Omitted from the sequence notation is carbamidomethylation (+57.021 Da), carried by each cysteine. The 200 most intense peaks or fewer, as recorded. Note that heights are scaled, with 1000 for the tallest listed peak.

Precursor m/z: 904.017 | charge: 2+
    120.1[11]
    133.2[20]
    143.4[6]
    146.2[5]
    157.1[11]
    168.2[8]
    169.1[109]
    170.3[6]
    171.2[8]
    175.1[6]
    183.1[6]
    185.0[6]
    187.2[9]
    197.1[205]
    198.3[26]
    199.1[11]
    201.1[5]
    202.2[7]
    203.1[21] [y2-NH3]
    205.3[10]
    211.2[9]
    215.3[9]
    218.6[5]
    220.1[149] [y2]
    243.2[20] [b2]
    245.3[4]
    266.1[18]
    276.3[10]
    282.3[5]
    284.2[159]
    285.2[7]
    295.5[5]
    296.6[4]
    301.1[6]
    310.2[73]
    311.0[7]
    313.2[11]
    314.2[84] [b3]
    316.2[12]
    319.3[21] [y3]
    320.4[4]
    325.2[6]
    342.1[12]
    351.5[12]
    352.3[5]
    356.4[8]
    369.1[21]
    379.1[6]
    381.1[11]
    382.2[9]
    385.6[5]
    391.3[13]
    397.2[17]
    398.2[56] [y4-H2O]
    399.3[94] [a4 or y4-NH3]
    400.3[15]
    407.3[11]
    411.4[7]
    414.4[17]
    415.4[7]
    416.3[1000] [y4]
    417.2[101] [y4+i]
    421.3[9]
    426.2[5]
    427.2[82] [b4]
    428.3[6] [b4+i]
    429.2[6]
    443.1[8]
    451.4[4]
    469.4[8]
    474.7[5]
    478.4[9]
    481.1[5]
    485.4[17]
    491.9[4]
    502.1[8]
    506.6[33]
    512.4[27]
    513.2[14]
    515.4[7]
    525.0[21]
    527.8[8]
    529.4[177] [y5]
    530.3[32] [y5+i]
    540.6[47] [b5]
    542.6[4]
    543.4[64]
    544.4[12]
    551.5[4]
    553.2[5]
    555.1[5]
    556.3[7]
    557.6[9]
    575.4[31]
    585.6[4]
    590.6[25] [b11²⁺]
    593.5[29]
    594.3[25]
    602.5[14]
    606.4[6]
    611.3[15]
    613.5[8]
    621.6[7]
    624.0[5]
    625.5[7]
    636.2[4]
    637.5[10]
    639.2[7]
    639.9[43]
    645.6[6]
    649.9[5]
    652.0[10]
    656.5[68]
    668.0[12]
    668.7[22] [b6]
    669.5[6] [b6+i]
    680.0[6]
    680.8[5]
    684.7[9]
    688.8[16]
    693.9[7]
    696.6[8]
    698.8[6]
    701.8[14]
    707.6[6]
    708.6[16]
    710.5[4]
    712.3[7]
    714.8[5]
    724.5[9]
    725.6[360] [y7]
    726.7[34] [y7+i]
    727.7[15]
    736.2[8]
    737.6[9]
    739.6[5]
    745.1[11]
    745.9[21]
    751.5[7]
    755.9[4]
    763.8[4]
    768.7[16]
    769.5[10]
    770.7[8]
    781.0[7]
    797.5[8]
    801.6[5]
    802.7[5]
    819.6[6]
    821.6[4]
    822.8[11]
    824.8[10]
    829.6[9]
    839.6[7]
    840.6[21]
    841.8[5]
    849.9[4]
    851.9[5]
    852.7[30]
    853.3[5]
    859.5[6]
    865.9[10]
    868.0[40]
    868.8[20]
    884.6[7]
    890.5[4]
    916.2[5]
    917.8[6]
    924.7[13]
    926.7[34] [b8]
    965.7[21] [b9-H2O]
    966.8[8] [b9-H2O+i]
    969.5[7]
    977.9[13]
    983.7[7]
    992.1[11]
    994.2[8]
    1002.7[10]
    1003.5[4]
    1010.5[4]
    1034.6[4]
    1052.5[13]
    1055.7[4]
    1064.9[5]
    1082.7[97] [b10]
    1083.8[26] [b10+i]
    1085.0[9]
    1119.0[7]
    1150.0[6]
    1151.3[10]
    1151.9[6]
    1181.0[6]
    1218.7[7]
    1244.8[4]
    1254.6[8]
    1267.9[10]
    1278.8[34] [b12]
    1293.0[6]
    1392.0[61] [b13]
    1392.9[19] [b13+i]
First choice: IEAILKEEGVPVLPVSN
Posterior probability: 0.99
Could also be: n/a
Modified residues: none
Monoisotopic mass: 1806.0139 Da
Share of listed intensity explained: 54%
Cleavages seen: 12 of 16
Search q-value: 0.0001

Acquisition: This one is from Methylorubrum extorquens PA1. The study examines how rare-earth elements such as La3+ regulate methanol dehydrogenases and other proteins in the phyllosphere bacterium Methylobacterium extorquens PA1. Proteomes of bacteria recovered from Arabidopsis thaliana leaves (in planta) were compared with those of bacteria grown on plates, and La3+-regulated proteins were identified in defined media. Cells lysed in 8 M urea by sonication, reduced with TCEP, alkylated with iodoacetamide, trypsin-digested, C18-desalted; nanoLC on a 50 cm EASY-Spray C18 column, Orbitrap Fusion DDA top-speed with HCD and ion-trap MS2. Protease for the digest: trypsin. MS2 spectra: HCD, acquired on Orbitrap Fusion. Fragments were measured at unit resolution, so match them within 0.5 m/z.